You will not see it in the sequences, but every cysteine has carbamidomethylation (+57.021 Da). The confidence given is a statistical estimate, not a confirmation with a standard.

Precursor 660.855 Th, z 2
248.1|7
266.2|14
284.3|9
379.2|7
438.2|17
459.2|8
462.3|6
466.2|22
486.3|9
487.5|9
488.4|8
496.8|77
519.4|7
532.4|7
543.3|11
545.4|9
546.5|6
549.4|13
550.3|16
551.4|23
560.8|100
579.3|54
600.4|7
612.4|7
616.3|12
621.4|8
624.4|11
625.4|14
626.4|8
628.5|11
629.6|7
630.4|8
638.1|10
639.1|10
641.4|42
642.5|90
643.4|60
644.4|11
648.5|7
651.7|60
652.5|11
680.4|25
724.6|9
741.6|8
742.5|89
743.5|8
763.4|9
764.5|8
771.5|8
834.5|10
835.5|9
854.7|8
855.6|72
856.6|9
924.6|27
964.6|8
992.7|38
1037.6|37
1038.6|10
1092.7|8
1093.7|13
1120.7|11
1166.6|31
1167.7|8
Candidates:
#1 AEGAHITPFIEK[+8.0142], 0.99
Chemical formula: C54[13C]6H93N13[15N]2O18
Share of listed intensity explained: 64%
From protein: 3-methyl-2-oxobutanoate hydroxymethyltransferase (panB, A6QK86)
Fragment ions:
266.2  y2-H2O
284.3  y2
379.2  y3-H2O
438.2  a5
466.2  b5
496.8  y8^2
519.4  b10^2
532.4  y9^2
551.4  a6
560.8  y10^2
579.3  b6
624.4  y5-NH3
625.4  y11^2
641.4  y5
651.7  precursor-H2O^2
680.4  b7
742.5  y6
743.5  y6 13C
855.6  y7
856.6  y7 13C
924.6  b9
992.7  y8
1037.6  b10
1038.6  b10 13C
1120.7  y10
1166.6  b11
1167.7  b11 13C

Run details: The biological source of the sample is Staphylococcus aureus subsp. aureus str. Newman. Peptides were produced with trypsin as the protease. Spectra were acquired by CID fragmentation. The fragment scans are low resolution (about ±0.5 m/z).